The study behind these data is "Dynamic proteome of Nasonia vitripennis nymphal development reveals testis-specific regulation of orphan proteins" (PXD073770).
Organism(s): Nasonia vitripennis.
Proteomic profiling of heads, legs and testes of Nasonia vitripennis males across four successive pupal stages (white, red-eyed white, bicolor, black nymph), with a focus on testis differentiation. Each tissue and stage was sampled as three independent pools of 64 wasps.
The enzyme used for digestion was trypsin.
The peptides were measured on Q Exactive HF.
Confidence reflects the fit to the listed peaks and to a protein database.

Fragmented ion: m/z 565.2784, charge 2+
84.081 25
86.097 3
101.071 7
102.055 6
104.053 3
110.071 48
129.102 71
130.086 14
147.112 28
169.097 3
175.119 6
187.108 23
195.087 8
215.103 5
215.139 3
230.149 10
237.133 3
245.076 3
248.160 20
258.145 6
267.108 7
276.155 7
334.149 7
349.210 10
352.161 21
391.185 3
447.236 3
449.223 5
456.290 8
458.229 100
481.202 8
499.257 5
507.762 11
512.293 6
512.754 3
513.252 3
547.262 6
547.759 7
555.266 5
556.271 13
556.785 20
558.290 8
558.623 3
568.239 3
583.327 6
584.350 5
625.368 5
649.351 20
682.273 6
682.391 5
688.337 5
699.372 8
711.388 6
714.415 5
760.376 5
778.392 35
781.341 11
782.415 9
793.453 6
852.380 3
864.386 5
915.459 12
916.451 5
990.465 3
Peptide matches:
* DVHESNVTTK (confident, 99%)
Elemental formula: C46H76N14O19; Precursor error: +1.0 ppm; Backbone bonds with an ion: 9 of 9; Measured neutral mass: 1128.542 Da; Order not shown by the fragments: none
Fragment annotation: 84.08 K-NH3 immonium; 102.06 E immonium; 110.07 H immonium; 129.10 y1-H2O; 130.09 y1-NH3; 147.11 y1; 187.11 a2; 215.10 b2; 230.15 y2-H2O; 237.13 int. VH; 248.16 y2; 267.11 int. HE; 334.15 b3-H2O; 349.21 y3; 352.16 b3; 449.22 y8-H2O^2; 458.23 y8^2; 481.20 b4; 507.76 y9^2; 556.27 prec-H2O^2; 568.24 b5; 649.35 y6; 682.27 b6; 760.38 y7-H2O; 778.39 y7; 781.34 b7; 864.39 b8-H2O; 915.46 y8